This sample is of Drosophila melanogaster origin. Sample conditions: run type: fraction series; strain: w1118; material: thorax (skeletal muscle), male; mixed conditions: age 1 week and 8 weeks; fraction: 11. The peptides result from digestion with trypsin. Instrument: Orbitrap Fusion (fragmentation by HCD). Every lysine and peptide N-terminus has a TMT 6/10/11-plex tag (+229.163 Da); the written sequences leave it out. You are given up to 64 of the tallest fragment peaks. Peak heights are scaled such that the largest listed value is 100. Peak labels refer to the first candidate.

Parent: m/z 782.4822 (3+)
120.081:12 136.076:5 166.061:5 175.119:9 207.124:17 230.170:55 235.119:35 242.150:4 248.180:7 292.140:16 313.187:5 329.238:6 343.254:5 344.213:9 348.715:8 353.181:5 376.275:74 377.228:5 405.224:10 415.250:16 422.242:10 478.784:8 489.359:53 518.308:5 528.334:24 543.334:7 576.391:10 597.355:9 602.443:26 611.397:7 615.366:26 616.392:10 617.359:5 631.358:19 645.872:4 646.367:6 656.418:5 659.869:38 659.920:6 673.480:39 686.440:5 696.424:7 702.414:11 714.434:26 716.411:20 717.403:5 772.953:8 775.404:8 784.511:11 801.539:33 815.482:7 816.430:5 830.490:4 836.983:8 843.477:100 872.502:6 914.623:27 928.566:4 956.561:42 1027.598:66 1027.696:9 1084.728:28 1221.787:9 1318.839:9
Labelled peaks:
ion	m/z
int(PH-CO)	207.124
tag ion	230.170
int(PH)	235.119
int(LQ)	242.150
int(PHG)	292.140
int(LQA)	313.187
b(1)	344.213
y(1)	376.275
int(PHGL)	405.224
b(2)	415.250
y(2)	489.359
int(PHGLL)	518.308
b(3)	528.334
b(4)-H2O	597.355
y(3)	602.443
y(9)++	611.397
b(4)	615.366
b(10)++	631.358
int(PHGLLQ)	646.367
b(11)++	659.869
y(10)++	659.920
y(4)	673.480
a(5)	686.440
b(5)-H2O	696.424
b(5)	714.434
b(12)++	716.411
b(13)++	772.953
y(5)-NH3	784.511
y(5)	801.539
a(6)	815.482
b(14)++	836.983
b(6)	843.477
b(15)++	872.502
y(6)	914.623
a(7)	928.566
b(7)	956.561
b(8)	1027.598
y(8)	1084.728
y(9)	1221.787
y(10)	1318.839
Suggested sequence: NAISVEIAPHGLLQAILK
How sure: confident, 99%
Other candidates: -
Mods: only the fixed ones | Theoretical neutral mass: 2344.4248 Da | Matched intensity: 84% | Cleavages seen: 17 of 17 | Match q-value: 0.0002